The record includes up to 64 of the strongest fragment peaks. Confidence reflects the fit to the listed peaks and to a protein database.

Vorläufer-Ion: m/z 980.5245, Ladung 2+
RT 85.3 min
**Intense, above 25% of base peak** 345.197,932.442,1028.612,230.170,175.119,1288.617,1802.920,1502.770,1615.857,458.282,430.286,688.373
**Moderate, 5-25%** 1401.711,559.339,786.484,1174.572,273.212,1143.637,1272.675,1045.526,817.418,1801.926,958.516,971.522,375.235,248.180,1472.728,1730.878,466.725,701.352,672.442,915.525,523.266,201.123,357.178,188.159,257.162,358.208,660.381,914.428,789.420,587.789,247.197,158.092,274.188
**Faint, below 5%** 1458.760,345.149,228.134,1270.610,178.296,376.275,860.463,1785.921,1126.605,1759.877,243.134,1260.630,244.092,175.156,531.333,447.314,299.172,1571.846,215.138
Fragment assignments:
- 175.119: y1 +R
- 274.188: y2 +V
- 375.235: y3 +T
- 672.442: y6 +IAI
- 786.484: y7 +N
- 915.525: y8 +E
- 1028.612: y9 +L
- 1143.637: y10 +D
- 1272.675: y11 +E
- 1502.770: y13 +TE
- 1615.857: y14 +I
- 345.197: b1 +(tmt)-D
- 458.282: b2 +I
- 688.373: b4 +TE
- 817.418: b5 +E
- 932.442: b6 +D
- 1045.526: b7 +L
- 1174.572: b8 +E
- 1288.617: b9 +N
- 1401.711: b10 +I
- 1472.728: b11 +A
- 1785.921: b14 +ITV
- 158.092: y1-NH3
- 257.162: y2-NH3
- 358.208: y3-NH3
- 1126.605: y10-NH3
- 914.428: b6-H2O
- 1270.610: b9-H2O
- 430.286: a2
- 531.333: a3
- 660.381: a4
- 789.420: a5
- 971.522: parent-H2O 2+
- 201.123: TV internal
- 215.138: IT internal
- 228.134: NI internal
- 243.134: LE internal
- 244.092: EN internal
- 299.172: NIA internal
- 357.178: LEN internal
- 230.170: whole tag
Potential peptides:
  (tmt)-DITEEDLENIAITVR, 99%
Matched intensity: 79%
Bond coverage: 13 of 14
From protein: Cell division cycle-associated 7-like protein (Cdca7l, Q922M5)

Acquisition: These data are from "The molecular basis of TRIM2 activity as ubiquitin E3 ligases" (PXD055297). Organisms in this study: Homo sapiens and Mus musculus. Sample conditions: method: TMT isobaric labelling, high pH reversed-phase fractionation, nanoLC-MS/MS DDA; fraction: fraction 7. Digested with trypsin. The experiment used HCD for fragmentation.